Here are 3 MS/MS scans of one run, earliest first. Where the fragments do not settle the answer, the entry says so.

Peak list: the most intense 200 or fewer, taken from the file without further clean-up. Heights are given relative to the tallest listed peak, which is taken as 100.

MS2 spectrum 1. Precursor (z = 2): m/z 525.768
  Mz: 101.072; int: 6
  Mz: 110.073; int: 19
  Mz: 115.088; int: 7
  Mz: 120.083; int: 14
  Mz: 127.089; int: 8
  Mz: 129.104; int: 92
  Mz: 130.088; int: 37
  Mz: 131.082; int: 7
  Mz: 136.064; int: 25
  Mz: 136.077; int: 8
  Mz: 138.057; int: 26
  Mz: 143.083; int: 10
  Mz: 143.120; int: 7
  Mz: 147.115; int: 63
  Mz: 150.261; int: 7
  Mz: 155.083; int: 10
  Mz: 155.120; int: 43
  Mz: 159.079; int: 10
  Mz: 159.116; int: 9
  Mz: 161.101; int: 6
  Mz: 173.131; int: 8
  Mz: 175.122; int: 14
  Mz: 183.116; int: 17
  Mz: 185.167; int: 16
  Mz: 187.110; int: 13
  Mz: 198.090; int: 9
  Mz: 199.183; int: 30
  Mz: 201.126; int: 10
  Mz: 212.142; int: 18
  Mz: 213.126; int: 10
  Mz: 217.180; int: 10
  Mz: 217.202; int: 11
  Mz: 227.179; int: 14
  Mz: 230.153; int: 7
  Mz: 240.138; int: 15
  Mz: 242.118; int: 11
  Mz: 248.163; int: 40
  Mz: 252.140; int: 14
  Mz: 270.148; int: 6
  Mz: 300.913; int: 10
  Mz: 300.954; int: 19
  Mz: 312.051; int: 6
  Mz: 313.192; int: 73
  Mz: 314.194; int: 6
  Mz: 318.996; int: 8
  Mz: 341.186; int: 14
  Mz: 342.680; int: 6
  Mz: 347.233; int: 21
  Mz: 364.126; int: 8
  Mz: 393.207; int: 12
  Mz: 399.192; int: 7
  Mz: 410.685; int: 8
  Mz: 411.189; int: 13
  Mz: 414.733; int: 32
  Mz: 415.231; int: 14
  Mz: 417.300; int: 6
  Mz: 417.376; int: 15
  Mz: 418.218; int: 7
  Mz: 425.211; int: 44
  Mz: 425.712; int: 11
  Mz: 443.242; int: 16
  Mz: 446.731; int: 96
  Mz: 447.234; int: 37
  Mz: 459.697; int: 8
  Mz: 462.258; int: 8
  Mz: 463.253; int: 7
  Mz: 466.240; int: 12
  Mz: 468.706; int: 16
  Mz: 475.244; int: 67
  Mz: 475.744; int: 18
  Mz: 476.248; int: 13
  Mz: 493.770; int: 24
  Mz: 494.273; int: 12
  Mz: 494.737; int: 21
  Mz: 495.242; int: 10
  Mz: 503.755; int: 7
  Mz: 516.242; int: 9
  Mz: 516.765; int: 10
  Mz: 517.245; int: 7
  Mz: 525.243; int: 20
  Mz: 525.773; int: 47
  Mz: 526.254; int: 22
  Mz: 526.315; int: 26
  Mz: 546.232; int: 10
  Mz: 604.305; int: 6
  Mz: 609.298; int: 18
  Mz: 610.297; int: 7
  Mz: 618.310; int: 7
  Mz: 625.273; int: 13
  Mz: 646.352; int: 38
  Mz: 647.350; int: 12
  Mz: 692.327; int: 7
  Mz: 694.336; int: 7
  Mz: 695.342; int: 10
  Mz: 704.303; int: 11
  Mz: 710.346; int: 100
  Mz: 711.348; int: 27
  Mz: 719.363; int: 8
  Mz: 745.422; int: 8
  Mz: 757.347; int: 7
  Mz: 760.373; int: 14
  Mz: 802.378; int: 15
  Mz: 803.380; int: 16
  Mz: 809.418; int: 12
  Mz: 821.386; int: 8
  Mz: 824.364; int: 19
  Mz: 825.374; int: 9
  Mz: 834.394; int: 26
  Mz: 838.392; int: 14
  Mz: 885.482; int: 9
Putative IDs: {"TGT(-18.01)VTM(+15.99)DVTK": "moderate, 80%", "T(-18.01)GTVTM(+15.99)DVTK": "very weak, 5%"}
The doubt is over which residue is modified.
Identified fragments (first sequence):
* 147.115 = y1
* 248.163 = y2
* 347.233 = y3
* 462.258 = y4
* 609.298 = y5
* 710.346 = y6
* 809.418 = y7
* 446.731 = y8^2
* 475.244 = y9^2
* 159.079 = b2
* 242.118 = b3
* 341.186 = b4
* 704.303 = b7
* 129.104 = y1-H2O
* 130.088 = y1-NH3
* 230.153 = y2-H2O
* 646.352 = y6-CH4SO
* 745.422 = y7-CH4SO
* 414.733 = y8-CH4SO^2
* 885.482 = y9-CH4SO
* 443.242 = y9-CH4SO^2
* 466.240 = y9-H2O^2
* 131.082 = a2
* 313.192 = a4
* 493.770 = precursor-CH4SO^2
* 516.765 = precursor-H2O^2
* 240.138 = int. GT(-18.01)V
* 314.194 = a4+i
* 415.231 = y8-CH4SO^2+i
* 447.234 = y8^2+i
* 475.744 = y9^2+i
* 476.248 = y9^2+2i
* 494.273 = precursor-CH4SO^2+i
* 610.297 = y5+i
* 647.350 = y6-CH4SO+i
* 711.348 = y6+i

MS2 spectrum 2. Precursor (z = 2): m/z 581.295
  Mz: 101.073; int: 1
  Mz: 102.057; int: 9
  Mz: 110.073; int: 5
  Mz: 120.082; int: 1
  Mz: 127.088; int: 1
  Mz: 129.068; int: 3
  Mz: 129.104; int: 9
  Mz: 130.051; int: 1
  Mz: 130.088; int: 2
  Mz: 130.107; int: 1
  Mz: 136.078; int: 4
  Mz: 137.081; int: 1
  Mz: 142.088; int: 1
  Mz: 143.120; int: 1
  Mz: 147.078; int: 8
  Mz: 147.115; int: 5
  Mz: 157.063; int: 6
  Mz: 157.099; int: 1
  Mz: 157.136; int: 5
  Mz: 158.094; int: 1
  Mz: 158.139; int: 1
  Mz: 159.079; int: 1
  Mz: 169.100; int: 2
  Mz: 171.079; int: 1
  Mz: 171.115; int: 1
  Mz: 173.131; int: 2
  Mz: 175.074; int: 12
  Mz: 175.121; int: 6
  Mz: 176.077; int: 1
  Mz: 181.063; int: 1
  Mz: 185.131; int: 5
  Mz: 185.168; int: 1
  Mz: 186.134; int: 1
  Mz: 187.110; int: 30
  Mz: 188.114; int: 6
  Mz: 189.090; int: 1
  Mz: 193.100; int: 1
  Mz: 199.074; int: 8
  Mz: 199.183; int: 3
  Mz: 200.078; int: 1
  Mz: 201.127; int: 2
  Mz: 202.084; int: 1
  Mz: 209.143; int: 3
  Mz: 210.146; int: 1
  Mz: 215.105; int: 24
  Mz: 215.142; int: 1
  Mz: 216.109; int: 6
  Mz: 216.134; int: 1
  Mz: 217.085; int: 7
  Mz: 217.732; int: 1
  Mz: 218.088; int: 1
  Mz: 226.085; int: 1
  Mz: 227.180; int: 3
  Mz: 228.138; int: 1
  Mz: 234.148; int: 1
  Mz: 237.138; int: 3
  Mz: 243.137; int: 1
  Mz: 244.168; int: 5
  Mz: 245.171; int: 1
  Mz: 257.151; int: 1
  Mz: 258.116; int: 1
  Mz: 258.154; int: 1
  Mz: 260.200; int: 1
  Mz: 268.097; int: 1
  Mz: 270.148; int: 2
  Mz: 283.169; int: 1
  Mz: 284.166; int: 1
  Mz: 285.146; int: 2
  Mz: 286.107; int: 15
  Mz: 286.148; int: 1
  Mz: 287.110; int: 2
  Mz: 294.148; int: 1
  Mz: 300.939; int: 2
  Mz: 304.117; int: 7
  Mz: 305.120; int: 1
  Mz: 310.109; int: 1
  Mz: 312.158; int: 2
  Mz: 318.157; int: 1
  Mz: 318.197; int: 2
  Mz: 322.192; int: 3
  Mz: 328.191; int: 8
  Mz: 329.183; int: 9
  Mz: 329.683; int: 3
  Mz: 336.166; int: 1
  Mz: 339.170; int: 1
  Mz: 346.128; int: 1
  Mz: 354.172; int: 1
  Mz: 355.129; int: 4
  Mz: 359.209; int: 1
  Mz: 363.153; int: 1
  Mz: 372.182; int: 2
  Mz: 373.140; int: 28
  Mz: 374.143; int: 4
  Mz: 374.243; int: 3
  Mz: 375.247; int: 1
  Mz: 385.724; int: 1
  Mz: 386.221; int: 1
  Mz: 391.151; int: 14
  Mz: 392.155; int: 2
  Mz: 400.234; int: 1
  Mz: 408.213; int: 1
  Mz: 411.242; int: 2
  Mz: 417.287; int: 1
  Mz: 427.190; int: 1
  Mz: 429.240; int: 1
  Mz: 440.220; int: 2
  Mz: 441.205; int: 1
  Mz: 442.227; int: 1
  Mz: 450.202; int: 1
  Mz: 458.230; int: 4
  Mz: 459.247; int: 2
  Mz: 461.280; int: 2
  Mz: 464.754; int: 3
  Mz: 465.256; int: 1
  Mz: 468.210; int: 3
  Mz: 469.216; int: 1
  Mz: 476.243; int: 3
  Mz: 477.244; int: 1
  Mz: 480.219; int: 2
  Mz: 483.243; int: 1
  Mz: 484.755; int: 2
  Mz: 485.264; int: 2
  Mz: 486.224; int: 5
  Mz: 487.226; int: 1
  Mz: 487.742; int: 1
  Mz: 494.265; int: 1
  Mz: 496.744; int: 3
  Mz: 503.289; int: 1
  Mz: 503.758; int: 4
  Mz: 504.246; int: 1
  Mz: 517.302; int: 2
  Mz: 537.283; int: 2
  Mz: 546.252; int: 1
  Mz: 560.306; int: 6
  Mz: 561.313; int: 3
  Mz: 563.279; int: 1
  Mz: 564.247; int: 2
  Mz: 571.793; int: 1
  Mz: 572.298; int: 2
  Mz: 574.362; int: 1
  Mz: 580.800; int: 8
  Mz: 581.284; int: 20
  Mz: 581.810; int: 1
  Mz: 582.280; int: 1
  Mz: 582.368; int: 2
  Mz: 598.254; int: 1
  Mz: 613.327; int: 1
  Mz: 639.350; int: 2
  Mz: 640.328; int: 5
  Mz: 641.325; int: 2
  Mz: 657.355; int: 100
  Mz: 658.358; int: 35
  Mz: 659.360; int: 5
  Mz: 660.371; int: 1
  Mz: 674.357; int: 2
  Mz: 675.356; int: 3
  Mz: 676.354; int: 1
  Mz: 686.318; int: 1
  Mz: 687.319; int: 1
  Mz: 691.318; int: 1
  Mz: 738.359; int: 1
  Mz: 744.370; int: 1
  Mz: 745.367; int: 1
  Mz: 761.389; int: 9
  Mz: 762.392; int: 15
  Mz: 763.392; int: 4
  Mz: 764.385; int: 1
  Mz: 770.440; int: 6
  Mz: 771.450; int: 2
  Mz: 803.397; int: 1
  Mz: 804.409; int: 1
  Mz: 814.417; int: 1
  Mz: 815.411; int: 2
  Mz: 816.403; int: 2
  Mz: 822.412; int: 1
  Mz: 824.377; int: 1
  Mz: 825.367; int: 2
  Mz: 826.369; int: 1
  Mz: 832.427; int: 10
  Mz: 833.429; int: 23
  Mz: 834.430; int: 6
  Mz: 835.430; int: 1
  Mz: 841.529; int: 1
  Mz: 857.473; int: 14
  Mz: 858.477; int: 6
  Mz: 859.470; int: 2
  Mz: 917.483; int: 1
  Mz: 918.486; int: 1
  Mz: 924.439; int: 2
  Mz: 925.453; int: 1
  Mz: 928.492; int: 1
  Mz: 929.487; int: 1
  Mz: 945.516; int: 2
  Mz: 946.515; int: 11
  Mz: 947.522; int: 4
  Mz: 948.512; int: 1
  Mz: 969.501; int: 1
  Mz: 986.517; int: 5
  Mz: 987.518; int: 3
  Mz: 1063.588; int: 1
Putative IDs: {"SSESIPTHFR selected as M+1": "very strong, 99%"}
Calculated mass: 1159.5622 Da
Source protein: MerR family transcriptional regulator (KIJ12_04715, A0A9Q3XTA1)
Identified fragments:
* 175.121 = y1
* 322.192 = y2
* 560.306 = y4
* 657.355 = y5
* 329.183 = y5^2
* 770.440 = y6
* 385.724 = y6^2
* 857.473 = y7
* 429.240 = y7^2
* 986.517 = y8
* 537.283 = y9^2
* 175.074 = b2
* 304.117 = b3
* 391.151 = b4
* 158.094 = y1-NH3
* 442.227 = y3-NH3
* 639.350 = y5-H2O
* 640.328 = y5-NH3
* 484.755 = y8-H2O^2
* 157.063 = b2-H2O
* 286.107 = b3-H2O
* 373.140 = b4-H2O
* 486.224 = b5-H2O
* 147.078 = a2
* 363.153 = a4
* 571.793 = precursor-H2O^2
* 173.131 = int. SI-CO
* 189.090 = int. SE-CO
* 199.074 = int. SE-H2O
* 201.127 = int. SI
* 217.085 = int. SE
* 483.243 = int. PTHF
* 102.057 = imm(E)
* 110.073 = imm(H)
* 120.082 = imm(F)
* 176.077 = b2+i
* 200.078 = int. SE-H2O+i
* 218.088 = int. SE+i
* 287.110 = b3-H2O+i
* 305.120 = b3+i
* 329.683 = y5^2+i
* 374.143 = b4-H2O+i
* 392.155 = b4+i
* 487.226 = b5-H2O+i
* 561.313 = y4+i
* 572.298 = precursor-H2O^2+i
* 658.358 = y5+i
* 659.360 = y5+2i
* 771.450 = y6+i
* 858.477 = y7+i
* 987.518 = y8+i

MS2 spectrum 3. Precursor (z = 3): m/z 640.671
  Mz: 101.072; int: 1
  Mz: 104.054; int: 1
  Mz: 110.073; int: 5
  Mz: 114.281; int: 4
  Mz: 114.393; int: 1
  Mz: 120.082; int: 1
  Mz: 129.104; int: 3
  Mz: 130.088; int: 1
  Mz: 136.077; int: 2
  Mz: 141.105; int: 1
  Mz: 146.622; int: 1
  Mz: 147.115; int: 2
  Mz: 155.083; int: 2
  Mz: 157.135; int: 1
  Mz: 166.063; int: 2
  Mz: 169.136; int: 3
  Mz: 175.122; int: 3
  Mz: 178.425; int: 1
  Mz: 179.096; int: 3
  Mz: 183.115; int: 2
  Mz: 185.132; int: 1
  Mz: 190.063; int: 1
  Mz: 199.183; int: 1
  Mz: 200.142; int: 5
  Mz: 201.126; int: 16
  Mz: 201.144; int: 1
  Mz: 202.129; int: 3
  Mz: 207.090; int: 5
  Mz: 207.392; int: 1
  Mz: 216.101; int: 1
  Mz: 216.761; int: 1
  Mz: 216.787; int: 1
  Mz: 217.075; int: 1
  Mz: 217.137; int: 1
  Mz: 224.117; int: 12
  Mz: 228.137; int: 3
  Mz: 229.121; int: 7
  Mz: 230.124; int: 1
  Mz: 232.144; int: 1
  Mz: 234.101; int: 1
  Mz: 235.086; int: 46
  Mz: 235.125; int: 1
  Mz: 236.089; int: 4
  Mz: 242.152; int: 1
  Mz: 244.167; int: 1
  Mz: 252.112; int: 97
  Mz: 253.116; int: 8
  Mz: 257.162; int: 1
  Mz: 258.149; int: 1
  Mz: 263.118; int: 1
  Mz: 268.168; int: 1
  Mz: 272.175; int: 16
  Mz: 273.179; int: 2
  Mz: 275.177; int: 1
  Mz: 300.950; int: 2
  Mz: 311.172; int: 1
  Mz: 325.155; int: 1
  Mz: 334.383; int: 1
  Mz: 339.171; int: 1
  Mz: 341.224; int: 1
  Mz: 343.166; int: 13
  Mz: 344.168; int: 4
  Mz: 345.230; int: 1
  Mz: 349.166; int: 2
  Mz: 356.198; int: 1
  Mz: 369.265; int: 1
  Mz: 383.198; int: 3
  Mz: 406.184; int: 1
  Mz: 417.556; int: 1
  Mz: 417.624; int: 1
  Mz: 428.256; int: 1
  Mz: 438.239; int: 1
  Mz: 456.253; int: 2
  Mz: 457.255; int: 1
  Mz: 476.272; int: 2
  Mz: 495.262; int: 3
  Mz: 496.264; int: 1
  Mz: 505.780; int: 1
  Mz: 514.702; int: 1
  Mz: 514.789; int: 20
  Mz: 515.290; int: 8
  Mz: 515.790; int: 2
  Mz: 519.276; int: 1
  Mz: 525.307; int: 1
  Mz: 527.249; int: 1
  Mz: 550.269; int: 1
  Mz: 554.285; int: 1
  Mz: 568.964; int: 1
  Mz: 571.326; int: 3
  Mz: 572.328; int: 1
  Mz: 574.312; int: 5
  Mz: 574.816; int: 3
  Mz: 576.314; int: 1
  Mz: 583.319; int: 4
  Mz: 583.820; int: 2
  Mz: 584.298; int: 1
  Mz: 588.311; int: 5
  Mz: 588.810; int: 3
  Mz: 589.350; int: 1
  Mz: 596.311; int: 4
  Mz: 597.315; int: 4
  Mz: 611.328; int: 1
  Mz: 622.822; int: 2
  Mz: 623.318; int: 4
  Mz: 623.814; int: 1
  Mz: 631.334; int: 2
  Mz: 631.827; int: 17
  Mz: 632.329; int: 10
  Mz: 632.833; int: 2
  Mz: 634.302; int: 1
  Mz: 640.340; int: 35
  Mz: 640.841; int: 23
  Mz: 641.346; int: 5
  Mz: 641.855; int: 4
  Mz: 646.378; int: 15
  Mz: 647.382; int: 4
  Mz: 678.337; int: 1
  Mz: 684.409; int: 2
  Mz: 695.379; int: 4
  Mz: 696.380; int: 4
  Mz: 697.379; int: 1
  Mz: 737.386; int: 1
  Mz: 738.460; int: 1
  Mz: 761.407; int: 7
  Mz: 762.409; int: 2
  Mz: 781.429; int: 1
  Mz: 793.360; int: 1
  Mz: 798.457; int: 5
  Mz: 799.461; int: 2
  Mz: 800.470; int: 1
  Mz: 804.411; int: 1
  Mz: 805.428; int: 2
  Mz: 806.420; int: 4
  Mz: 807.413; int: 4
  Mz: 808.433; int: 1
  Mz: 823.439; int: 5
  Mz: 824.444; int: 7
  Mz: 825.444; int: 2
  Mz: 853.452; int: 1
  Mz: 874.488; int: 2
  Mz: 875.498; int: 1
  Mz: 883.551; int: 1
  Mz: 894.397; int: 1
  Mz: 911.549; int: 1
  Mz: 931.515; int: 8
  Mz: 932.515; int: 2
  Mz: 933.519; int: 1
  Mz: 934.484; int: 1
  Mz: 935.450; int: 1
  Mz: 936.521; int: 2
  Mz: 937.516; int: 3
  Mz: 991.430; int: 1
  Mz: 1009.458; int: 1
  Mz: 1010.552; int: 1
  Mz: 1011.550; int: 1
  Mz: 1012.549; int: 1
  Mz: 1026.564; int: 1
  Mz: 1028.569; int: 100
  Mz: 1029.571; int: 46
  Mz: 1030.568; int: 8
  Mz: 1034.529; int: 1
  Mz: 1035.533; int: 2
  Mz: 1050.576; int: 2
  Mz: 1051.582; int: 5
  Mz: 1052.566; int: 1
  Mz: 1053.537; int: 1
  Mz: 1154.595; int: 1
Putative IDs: {"RVISDLNLNTDQYDPR selected as M+1": "weak, 50%", "something else": "weak, 50%"}
Identified fragments:
* 175.122 = y1
* 272.175 = y2
* 550.269 = y4
* 678.337 = y5
* 793.360 = y6
* 894.397 = y7
* 369.265 = b3
* 571.326 = b5
* 684.409 = b6
* 798.457 = b7
* 911.549 = b8
* 991.430 = y8-NH3
* 120.082 = b2-NH3^2
* 781.429 = b7-NH3
* 883.551 = a8
* 101.072 = imm(Q)
* 136.077 = imm(Y)
* 273.179 = y2+i
* 572.328 = b5+i
* 799.461 = b7+i
* 800.470 = b7+2i

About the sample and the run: Recorded for this sample: material: bacterial cells; medium: meat simulation medium; time: exponential growth phase. The digesting enzyme was trypsin. Which instrument and fragmentation? Q Exactive HF-X and HCD.